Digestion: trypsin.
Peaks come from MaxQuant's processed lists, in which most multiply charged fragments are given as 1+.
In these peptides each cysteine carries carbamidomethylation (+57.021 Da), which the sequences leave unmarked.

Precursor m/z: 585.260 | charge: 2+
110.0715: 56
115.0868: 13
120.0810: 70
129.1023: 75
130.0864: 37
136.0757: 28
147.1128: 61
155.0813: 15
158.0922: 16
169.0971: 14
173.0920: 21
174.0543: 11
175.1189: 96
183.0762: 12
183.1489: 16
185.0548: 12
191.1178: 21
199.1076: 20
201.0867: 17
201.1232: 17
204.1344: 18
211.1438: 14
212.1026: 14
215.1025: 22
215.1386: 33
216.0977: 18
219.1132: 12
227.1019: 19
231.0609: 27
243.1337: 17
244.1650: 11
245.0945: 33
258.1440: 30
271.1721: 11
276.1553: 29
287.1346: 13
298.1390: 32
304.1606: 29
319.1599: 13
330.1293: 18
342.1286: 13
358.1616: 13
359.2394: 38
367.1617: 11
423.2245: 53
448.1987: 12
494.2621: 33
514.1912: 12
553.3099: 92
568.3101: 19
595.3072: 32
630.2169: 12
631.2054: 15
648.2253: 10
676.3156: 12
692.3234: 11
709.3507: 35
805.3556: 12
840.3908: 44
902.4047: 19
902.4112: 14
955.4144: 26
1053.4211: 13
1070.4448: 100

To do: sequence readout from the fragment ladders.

The precursor is at m/z 585.260, its charge is 2+, and its neutral mass is 1168.505 Da.

y-ion ladder, read starting at the C-terminus, from H2O plus a proton (19.018):
y1 147.1128: +128.0950 = K
y2 276.1553: +129.0425 = E
y3 423.2245: +147.0692 = F
y4 494.2621: +71.0376 = A
y5 595.3072: +101.0451 = T
y6 709.3507: +114.0435 = N
y7 840.3908: +131.0401 = M
y8 955.4144: +115.0236 = D
y9 1070.4448: +115.0304 = a mass that would fit D
Remaining mass between the last y ion and MH+: 99.07 = V

b ions, from the N-terminus, starting at a proton (1.007):
b2 215.1025: +214.0952 = a mass that would fit D + V
b3 330.1293: +115.0268 = D

The steps fix V[gap 115.0304]DMNTAFEK, where a mass stands for residues that they leave open.

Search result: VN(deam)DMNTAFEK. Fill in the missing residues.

115.0304 = N(deam) (calculated 115.027)
Total: 1168.507 Da calculated, 1168.505 Da from the precursor.

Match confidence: 99%
Peak annotations: immonium F (120.0810), y1-H2O (129.1023), y1-NH3 (130.0864), y1 (147.1128), b2 (215.1025), y2-H2O (258.1440), y2 (276.1553), internal NTA (287.1346), b3 (330.1293), y3 (423.2245), y4 (494.2621), y5 (595.3072), y6-NH3 (692.3234), y6 (709.3507), y7 (840.3908), y8 (955.4144), y9-NH3 (1053.4211), y9 (1070.4448)